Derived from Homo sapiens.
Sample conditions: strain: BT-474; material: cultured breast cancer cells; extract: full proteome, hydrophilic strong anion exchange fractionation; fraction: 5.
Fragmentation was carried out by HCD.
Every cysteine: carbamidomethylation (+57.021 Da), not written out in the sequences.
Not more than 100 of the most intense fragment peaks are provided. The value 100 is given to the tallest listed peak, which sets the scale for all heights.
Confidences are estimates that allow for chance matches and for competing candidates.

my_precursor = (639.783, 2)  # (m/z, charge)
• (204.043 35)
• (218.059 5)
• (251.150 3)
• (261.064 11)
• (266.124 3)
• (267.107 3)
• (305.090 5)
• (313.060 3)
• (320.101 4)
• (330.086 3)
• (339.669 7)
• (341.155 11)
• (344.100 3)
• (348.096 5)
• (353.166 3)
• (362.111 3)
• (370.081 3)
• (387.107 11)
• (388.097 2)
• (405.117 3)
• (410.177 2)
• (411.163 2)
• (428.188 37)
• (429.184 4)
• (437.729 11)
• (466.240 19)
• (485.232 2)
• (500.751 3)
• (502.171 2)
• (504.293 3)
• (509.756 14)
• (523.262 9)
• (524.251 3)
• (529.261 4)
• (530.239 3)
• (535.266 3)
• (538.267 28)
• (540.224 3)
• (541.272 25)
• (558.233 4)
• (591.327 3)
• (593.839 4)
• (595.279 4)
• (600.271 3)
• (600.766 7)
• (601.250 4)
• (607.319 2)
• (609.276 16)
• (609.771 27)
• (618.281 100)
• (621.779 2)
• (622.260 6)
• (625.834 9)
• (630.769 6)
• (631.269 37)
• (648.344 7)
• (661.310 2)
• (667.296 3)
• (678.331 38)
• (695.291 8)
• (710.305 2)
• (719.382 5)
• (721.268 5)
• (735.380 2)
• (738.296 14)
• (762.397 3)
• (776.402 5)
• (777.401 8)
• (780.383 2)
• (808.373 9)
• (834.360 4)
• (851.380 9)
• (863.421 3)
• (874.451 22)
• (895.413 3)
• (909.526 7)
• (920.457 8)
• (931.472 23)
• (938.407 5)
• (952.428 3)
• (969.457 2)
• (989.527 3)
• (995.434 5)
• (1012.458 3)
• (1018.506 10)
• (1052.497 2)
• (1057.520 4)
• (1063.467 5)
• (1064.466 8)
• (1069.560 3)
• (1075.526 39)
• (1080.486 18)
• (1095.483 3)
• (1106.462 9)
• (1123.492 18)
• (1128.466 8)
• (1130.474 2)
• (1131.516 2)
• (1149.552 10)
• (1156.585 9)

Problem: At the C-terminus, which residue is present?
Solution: Histidine [H].

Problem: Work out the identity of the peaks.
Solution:
m/z 204.043: b1
m/z 251.150: HI internal
m/z 261.064: b2
m/z 266.124: y2-H2O
m/z 267.107: y2-NH3
m/z 320.101: a3
m/z 330.086: b3-H2O
m/z 339.669: y6 2+
m/z 341.155: y3
m/z 348.096: b3
m/z 387.107: b4-H2O
m/z 405.117: b4
m/z 410.177: y4-H2O
m/z 411.163: y4-NH3
m/z 428.188: y4
m/z 437.729: y8 2+
m/z 466.240: y9 2+
m/z 500.751: y10-H2O 2+
m/z 502.171: b5
m/z 509.756: y10 2+
m/z 523.262: y5-H2O
m/z 529.261: y11-H2O 2+
m/z 538.267: y11 2+
m/z 541.272: y5
m/z 591.327: PVHISG internal
m/z 631.269: precursor-NH3 2+
m/z 661.310: y6-NH3
m/z 678.331: y6
m/z 710.305: a7
m/z 738.296: b7
m/z 777.401: y7
m/z 851.380: b8
m/z 874.451: y8
m/z 931.472: y9
m/z 938.407: b9
m/z 995.434: b10
m/z 1018.506: y10
m/z 1057.520: y11-H2O
m/z 1075.526: y11
m/z 1106.462: b11-NH3
m/z 1123.492: b11

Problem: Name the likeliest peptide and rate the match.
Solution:
1. (+43.01)-CGSGPVHISGQH | 99%